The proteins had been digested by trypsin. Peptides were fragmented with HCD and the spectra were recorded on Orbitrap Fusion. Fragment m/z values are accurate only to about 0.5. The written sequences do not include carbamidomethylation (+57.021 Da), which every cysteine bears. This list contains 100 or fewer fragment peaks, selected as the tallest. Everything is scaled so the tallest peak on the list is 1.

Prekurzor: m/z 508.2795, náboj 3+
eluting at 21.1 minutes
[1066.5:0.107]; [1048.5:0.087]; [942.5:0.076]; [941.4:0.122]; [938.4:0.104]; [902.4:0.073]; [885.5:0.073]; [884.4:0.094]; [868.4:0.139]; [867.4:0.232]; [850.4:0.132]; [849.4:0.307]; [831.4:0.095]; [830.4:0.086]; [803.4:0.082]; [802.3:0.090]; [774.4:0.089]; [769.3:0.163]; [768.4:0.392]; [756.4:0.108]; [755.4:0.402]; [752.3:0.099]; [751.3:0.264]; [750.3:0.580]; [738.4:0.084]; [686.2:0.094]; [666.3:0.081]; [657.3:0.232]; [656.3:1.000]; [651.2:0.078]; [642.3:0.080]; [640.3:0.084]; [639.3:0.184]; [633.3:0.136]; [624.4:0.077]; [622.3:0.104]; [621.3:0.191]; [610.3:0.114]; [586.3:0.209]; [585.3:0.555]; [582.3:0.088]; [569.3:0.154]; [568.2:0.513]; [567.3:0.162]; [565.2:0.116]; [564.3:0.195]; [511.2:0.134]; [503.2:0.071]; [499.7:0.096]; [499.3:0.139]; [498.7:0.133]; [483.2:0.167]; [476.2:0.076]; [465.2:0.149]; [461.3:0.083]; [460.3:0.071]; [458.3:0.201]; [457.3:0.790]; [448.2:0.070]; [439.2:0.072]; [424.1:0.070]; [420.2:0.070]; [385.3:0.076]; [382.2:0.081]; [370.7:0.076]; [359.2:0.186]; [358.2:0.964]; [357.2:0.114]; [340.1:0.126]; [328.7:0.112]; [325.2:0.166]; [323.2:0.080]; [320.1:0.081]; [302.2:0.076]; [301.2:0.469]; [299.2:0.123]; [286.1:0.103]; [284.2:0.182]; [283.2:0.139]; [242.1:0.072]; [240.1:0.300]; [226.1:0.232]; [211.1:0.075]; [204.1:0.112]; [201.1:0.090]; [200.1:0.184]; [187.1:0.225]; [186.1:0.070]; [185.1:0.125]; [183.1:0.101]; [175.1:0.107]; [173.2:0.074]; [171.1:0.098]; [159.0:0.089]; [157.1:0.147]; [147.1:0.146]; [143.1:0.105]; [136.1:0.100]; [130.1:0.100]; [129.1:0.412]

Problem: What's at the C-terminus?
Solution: The residue is lysine (K).

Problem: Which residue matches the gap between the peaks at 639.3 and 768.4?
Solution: Gap of 129.1 observed, consistent with residue mass 129.0 for glutamate (E).

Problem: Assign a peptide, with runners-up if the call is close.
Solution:
- EKPQVGEVAQVGPGK: 99%

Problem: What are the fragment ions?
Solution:
* 129.1 = y1-H2O
* 147.1 = y1
* 187.1 = y2-NH3
* 204.1 = y2
* 240.1 = b2-H2O
* 242.1 = b4²⁺
* 284.2 = y3-NH3
* 301.2 = y3
* 328.7 = y7²⁺
* 340.1 = y4-H2O
* 358.2 = y4
* 359.2 = y4 iso1
* 439.2 = y5-H2O
* 457.3 = y5
* 458.3 = y5 iso1
* 483.2 = b4
* 564.3 = b5-H2O
* 567.3 = y6-H2O
* 568.2 = y6-NH3
* 569.3 = y6-NH3 iso1
* 582.3 = b5
* 585.3 = y6
* 586.3 = y6 iso1
* 621.3 = b6-H2O
* 624.4 = y13-H2O²⁺
* 633.3 = y13²⁺
* 639.3 = b6
* 640.3 = b6 iso1
* 651.2 = b13-H2O²⁺
* 656.3 = y7
* 657.3 = y7 iso1
* 750.3 = b7-H2O
* 751.3 = b7-H2O iso1
* 755.4 = y8
* 756.4 = y8 iso1
* 768.4 = b7
* 769.3 = b7 iso1
* 849.4 = b8-H2O
* 850.4 = b8-H2O iso1
* 867.4 = b8
* 868.4 = b8 iso1
* 884.4 = y9
* 938.4 = b9
* 1066.5 = b10

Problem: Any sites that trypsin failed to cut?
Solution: No missed cleavages.

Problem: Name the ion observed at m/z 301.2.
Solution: That peak, m/z 301.2, is y3: the last 3 residues (PGK), charge 1+.